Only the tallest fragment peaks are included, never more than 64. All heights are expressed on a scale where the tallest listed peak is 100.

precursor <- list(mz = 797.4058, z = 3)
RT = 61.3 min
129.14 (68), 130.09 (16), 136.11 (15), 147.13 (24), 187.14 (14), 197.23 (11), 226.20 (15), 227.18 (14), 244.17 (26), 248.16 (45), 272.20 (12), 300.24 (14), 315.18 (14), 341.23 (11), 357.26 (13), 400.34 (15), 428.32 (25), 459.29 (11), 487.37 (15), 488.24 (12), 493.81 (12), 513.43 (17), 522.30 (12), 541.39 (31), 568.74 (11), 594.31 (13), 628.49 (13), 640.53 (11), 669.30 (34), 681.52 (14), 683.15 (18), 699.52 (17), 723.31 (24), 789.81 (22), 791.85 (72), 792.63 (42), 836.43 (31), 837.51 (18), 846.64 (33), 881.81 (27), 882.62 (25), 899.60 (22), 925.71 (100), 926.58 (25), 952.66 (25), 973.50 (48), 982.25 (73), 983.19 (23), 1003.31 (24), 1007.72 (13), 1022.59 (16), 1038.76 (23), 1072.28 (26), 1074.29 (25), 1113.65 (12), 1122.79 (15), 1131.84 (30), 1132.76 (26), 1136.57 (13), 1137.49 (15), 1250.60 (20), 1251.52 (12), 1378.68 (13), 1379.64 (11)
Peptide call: KDALLSALSIQNYHLECNETK, probability 99%
Elemental formula: C103H168N28O35S
Calculated monoisotopic mass: 2389.1948 Da
Precursor error: +0.3 ppm
Matched intensity: 61%
Cleavages seen: 18 of 20
Source protein: Spectrin beta chain, non-erythrocytic 1 (Sptbn1, Q62261)
Residues: 948-968
Organism: Mus musculus
Measured neutral mass: 2389.196 Da
Residues the ladder does not order: S6-A7, C17-N18
Assigned peaks: 147.13 [y1], 248.16 [y2], 594.31 [y5], 723.31 [y6], 836.43 [y7], 973.50 [y8], 487.37 [y8^2+], 1136.57 [y9], 1250.60 [y10], 1378.68 [y11], 789.81 [y13^2+], 846.64 [y14^2+], 925.71 [y16^2+], 982.25 [y17^2+], 1038.76 [y18^2+], 1074.29 [y19^2+], 1131.84 [y20^2+], 244.17 [b2], 315.18 [b3], 428.32 [b4], 541.39 [b5], 699.52 [b7], 899.60 [b9], 1007.72 [b18^2+], 1072.28 [b19^2+], 129.14 [y1-H2O], 226.20 [b2-H2O], 1113.65 [b20-H2O^2+], 400.34 [a4], 1122.79 [b20^2+ or y20-H2O^2+], 136.11 [imm(Y)], 837.51 [y7 isotope], 1251.52 [y10 isotope], 1379.64 [y11 isotope]

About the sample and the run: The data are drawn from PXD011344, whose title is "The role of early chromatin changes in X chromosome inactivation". Sample: Mus musculus. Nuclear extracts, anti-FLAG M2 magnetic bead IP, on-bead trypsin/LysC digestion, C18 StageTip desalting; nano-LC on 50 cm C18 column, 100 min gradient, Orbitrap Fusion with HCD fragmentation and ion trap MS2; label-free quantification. Experimental condition: strain: TX1072 female embryonic stem cell line or derived clone; material: embryonic stem cell nuclear extract; extract: anti-FLAG immunoprecipitation, on-bead digest. The protease here was trypsin. MS/MS on Orbitrap Fusion, fragmentation by HCD. Fragment masses are of low resolution, good to about 0.5 m/z.